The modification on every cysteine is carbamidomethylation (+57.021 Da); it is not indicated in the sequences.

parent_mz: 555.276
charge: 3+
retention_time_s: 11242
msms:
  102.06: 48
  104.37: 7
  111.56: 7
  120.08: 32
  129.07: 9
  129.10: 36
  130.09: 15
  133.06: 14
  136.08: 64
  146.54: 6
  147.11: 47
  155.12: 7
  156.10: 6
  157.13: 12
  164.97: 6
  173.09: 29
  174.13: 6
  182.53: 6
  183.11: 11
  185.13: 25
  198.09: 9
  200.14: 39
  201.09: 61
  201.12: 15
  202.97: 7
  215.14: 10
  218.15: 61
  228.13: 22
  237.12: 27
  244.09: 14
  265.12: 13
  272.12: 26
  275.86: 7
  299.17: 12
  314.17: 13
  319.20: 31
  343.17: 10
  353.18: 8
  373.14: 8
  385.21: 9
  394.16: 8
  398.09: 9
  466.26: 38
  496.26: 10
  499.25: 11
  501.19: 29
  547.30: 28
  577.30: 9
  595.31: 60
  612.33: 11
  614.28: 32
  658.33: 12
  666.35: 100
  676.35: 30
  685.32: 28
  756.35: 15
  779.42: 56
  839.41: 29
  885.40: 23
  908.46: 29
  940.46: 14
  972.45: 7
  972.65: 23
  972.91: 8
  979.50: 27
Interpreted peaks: 147.11 = y1, 218.15 = y2, 319.20 = y3, 466.26 = y4, 595.31 = y5, 666.35 = y6, 779.42 = y7, 908.46 = y8, 979.50 = y9, 244.09 = b2, 373.14 = b3, 501.19 = b4, 614.28 = b5, 685.32 = b6, 756.35 = b7, 885.40 = b8, 129.10 = y1-H2O, 130.09 = y1-NH3, 200.14 = y2-H2O, 201.12 = y2-NH3, 577.30 = y5-H2O, 157.13 = int. LA-CO, 173.09 = int. TA, 185.13 = int. LA, 201.09 = int. AE, 272.12 = int. AAE, 314.17 = int. AEL, 102.06 = imm(E), 120.08 = imm(F)
Putative peptide: N[Deamidated]QEQLAAELAEFTAK
ID confidence: 0.70
Also possible: NQ[Deamidated]EQLAAELAEFTAK, probability 0.25
The doubt is over which residue is modified.
Precursor neutral mass: 1662.806 Da

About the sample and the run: Sample: Homo sapiens. The sample: method: Q Exactive, LC-MS/MS. Digestion of the proteins employed trypsin. Fragmented by HCD.